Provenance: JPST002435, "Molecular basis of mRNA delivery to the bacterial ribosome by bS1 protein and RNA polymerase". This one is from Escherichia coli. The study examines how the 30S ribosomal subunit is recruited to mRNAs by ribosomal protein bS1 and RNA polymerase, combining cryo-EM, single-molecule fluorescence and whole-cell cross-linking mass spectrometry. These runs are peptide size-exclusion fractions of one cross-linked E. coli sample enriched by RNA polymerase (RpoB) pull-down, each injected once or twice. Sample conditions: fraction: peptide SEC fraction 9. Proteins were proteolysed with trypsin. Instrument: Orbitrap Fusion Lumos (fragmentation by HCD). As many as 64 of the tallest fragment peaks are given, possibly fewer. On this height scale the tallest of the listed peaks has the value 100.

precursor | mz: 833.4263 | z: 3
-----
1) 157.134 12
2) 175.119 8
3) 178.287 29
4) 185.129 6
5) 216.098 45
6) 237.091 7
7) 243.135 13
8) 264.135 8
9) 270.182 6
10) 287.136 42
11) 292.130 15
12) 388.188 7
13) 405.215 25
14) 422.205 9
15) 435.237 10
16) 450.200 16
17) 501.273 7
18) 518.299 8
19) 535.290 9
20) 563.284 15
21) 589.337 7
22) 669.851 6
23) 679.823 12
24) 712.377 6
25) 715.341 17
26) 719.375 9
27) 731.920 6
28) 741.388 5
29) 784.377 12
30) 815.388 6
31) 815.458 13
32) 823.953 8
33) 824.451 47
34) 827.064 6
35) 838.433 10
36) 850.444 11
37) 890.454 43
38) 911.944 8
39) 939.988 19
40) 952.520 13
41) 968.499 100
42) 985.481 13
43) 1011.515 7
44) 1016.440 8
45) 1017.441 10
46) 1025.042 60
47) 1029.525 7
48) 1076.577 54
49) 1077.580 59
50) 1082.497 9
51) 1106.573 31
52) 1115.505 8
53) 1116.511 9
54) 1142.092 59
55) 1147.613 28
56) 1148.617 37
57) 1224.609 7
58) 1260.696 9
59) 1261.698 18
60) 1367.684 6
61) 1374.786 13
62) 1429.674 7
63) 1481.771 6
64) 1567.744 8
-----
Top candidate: SQAYLGVLVDDLC(+57.02)TLGTKEPYR - 99%
Mods: carbamidomethylation on C13; Elemental formula: C110H176N28O36S; Error: +1.9 ppm; Matched intensity: 49%; Cleavages seen: 11 of 21; Protein: tRNA uridine 5-carboxymethylaminomethyl modification enzyme MnmG (mnmG, Q8XAY0); Taxon: Escherichia coli; Order not shown by the fragments: S1-Q2, L8-V9, D10-L12, C13-L15, G16-E19, P20-Y21
Ion assignments:
- y1, 175.119
- b2, 216.098
- LGV internal, 270.182
- b3, 287.136
- AYLG internal, 405.215
- a4, 422.205
- y3, 435.237
- b4, 450.200
- a5, 535.290
- b5, 563.284
- b7, 719.375
- y13 2+, 784.377
- y7, 850.444
- y15 2+, 890.454
- y16 2+, 939.988
- y17 2+, 968.499
- y18 2+, 1025.042
- b10-NH3, 1029.525
- y19 2+, 1106.573
- y20 2+, 1142.092
- y10, 1224.609
- y13, 1567.744